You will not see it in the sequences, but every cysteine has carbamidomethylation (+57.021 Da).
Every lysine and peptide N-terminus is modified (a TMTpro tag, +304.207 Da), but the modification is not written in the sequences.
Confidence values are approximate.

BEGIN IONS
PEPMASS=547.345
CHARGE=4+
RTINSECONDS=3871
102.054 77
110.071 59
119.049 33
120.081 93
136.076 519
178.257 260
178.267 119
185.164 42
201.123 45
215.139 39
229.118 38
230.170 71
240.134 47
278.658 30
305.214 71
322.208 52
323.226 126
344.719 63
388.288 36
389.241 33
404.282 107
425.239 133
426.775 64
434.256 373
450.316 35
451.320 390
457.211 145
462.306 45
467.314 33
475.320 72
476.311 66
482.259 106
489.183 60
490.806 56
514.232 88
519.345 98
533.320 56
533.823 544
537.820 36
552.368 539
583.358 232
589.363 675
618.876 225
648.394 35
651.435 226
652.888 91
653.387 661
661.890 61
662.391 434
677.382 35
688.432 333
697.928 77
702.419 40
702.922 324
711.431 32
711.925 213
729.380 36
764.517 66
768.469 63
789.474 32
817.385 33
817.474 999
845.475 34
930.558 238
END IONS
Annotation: 653.39 = b7-H2O²⁺, 533.82 = b4²⁺, 552.37 = y2, 662.39 = b7²⁺, 451.32 = y1, 702.92 = b8-H2O²⁺, 583.36 = b5²⁺, 651.44 = y3, 618.88 = b6²⁺, 711.93 = b8²⁺, 305.21 = cleaved tag, 476.31 = b3²⁺, 764.52 = y4, 426.78 = b2²⁺, 768.47 = b9²⁺, 201.12 = int VT
Ranked matches:
#1 DKVDVASVIVTK, high, 99%
Modifications: only the fixed ones; Elemental formula: C80[13C]21H175N17[15N]6O28; Calculated monoisotopic mass: 2185.3504 Da; Intensity explained: 41%; Measured neutral mass: 2185.351 Da; Order taken from the database: D1-K2

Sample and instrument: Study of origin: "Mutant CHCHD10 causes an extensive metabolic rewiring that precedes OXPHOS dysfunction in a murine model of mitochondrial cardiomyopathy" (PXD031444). In terms of species, the sample is from Mus musculus. Sample conditions: material: heart. enzyme=trypsin. Instrument used: Orbitrap Fusion Lumos. Fragmentation used: HCD.